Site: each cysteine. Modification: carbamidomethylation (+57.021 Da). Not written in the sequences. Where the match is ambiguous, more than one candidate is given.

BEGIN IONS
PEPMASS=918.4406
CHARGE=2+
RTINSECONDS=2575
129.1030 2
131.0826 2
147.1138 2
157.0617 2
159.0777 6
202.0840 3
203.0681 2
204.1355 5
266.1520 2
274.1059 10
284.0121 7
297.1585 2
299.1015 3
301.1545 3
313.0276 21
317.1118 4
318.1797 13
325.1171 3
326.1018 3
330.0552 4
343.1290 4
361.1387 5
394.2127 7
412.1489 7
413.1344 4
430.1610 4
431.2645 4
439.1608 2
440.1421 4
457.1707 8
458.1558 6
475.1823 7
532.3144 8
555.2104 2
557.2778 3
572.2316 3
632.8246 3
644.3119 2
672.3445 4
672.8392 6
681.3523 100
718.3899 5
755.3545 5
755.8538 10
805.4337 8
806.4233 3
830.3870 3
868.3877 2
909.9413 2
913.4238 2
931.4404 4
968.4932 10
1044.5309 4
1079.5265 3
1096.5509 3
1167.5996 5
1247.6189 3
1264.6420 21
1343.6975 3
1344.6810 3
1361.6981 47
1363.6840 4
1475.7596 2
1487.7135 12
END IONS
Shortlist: {"SADSNPPAQYSWTINGK": "very high, 99%"}
Formula: C80H118N22O28 | Calculated mass: 1834.8486 Da | Precursor error: +9.8 ppm | Intensity explained: 75% | Protein match: Pregnancy-specific beta-1-glycoprotein 8 (PSG8, Q9UQ74) | Residues: 355-371 | Species: Homo sapiens | Precursor neutral mass: 1834.867 Da
Ions assigned:
147.1138	y1
204.1355	y2
318.1797	y3
431.2645	y4
532.3144	y5
718.3899	y6
805.4337	y7
968.4932	y8
1096.5509	y9
1167.5996	y10
1264.6420	y11
632.8246	y11(2+)
1361.6981	y12
681.3523	y12(2+)
159.0777	b2
274.1059	b3
361.1387	b4
475.1823	b5
572.2316	b6
868.3877	b9
129.1030	y1-H2O
301.1545	y3-NH3
1079.5265	y9-NH3
1247.6189	y11-NH3
1343.6975	y12-H2O
1344.6810	y12-NH3
672.3445	y12-H2O(2+)
672.8392	y12-NH3(2+)
343.1290	b4-H2O
457.1707	b5-H2O
458.1558	b5-NH3
555.2104	b6-NH3
131.0826	a2
202.0840	internal SN
203.0681	internal DS
266.1520	internal PPA
297.1585	internal PAQ
299.1015	internal DSN-H2O
317.1118	internal DSN
394.2127	internal PPAQ
557.2778	internal PPAQY
644.3119	internal PPAQYS

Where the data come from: Taxonomy: Homo sapiens. Note that fragmentation was by HCD.